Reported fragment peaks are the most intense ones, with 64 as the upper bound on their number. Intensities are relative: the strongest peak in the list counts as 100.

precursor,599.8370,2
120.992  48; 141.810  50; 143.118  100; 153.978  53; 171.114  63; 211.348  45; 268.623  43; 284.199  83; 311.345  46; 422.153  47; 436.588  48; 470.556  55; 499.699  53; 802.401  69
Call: GIILSGGPDIEK
Match confidence: possible
Neutral mass: 1197.659 Da
Ion assignments: 143.118 [a2], 171.114 [b2], 284.199 [b3], 802.401 [y8]

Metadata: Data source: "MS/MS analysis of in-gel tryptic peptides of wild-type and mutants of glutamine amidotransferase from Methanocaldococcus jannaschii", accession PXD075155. Taxon: Methanocaldococcus jannaschii. Recorded for this sample: material: purified recombinant glutamine amidotransferase, in-gel tryptic peptides; genotype: D110N substitution. For digestion, trypsin was used. MS used: Q Exactive HF.